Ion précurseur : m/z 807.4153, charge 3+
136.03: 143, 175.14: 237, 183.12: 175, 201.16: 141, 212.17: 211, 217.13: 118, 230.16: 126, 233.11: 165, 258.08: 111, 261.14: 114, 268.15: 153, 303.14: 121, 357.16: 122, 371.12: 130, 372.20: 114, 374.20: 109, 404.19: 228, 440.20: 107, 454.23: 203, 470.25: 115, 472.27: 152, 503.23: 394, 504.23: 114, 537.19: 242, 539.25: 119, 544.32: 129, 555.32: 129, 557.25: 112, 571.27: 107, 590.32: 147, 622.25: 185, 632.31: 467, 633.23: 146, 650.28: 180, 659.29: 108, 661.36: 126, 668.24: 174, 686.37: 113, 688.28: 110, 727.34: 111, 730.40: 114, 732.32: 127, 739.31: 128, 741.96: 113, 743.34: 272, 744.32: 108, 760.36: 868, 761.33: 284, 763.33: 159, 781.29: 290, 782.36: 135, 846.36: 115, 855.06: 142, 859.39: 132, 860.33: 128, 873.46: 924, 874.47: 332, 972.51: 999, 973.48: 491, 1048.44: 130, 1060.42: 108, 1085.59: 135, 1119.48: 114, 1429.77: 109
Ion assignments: y1 +R = 175.14; y2 +Q = 303.14; y3 +T = 404.19; y4 +V = 503.23; y5 +E = 632.31; y6 +Q = 760.36; y7 +I = 873.46; y8 +V = 972.51; y9 +I = 1085.59; y13 = 1429.77; b2 +IF = 261.14; b6 = 650.28; b7 +M = 781.29; b10 +PIG = 1048.44; b11 +A = 1119.48; b13 2+ +DT = 668.24; y6-NH3 = 743.34; b5-H2O = 472.27; b7-H2O = 763.33; b13-H2O 2+ = 659.29; a2 = 233.11; a6 = 622.25; y4 isotope = 504.23; y5 isotope = 633.23; y6-NH3 isotope = 744.32; y6 isotope = 761.33; b7 isotope = 782.36; y7 isotope = 874.47; y8 isotope = 973.48
Best candidate: IFTGAC[+57.0215]MPIGADTIVIQEVTQR
How sure: 0.99
Other candidates: none close
Modified residues: carbamidomethylation on C6 | Chemical formula: C105H174N28O33S2 | Precursor mass error: +0.0 ppm | Share of listed intensity explained: 64% | Bond coverage: 15 of 21 | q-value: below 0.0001 | From protein: Molybdopterin molybdenumtransferase (Tery_0767, Q117Y0) | Position in protein: 100-121 | Measured neutral mass: 2419.224 Da | Order not shown by the fragments: I1-F2, T3-C6, P8-I9, D12-T13

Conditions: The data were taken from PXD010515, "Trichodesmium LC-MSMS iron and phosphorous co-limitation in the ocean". Derived from Trichodesmium erythraeum IMS101. The enzyme used for digestion was trypsin. Spectra from Orbitrap Fusion. Expect fragment mass errors of up to 0.5 m/z.